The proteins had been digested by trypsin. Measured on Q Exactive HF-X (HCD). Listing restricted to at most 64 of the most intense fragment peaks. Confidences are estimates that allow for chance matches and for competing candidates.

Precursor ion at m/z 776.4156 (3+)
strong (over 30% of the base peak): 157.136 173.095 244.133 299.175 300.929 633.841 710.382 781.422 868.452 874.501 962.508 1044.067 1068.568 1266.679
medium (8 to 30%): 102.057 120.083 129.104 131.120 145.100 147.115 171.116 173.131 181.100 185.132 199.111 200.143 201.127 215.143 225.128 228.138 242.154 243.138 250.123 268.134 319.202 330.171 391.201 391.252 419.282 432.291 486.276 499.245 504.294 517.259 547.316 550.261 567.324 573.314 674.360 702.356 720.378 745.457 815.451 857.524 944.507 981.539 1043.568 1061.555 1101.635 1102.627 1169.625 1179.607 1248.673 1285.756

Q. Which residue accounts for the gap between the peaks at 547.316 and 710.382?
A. The distance between the peaks is 163.066, which fits the residue mass of tyrosine (Y), 163.063.

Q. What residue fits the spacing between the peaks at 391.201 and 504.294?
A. Gap of 113.093 observed, consistent with residue mass 113.084 for leucine or isoleucine (L/I).

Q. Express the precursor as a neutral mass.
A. From (m/z − 1.00728) × 3 we get 2326.225 Da.

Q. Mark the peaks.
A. 147.115 = y1 +K; 319.202 = y3 +TA; 432.291 = y4 +L; 547.316 = y5 +D; 710.382 = y6 +Y; 781.422 = y7 +A; 868.452 = y8 +S; 981.539 = y9 +L; 1068.568 = y10 +S; 1169.625 = y11 +T; 1266.679 = y12 +P; 633.841 = y12^2+; 173.095 = b2 +TA; 244.133 = b3 +A; 391.201 = b4 +F; 504.294 = b5 +L; 962.508 = b9; 1061.555 = b10 +V; 129.104 = y1-H2O; 200.143 = y2-H2O; 201.127 = y2-NH3; 1248.673 = y12-H2O; 486.276 = b5-H2O; 702.356 = b7-H2O; 815.451 = b8-H2O; 1043.568 = b10-H2O; 145.100 = a2; 171.116 = int(PT-CO); 181.100 = int(PT-H2O); 199.111 = int(PT); 215.143 = int(LT); 225.128 = int(LE-H2O); 243.138 = int(LE); 330.171 = int(LES); 102.057 = E immonium; 120.083 = F immonium

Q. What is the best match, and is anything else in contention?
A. TAAFLESLEVPTSLSAYDLTAK, 99%

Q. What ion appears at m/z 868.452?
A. Assignment for m/z 868.452: y8, i.e. the last 8 residues (SAYDLTAK), charge 1+.

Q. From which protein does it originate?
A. NADH-dependent alcohol dehydrogenase (CNY62_00410, A0A1D2LK50, Brochothrix thermosphacta), residues 333 to 354 (other genes whose proteins hold it: 1).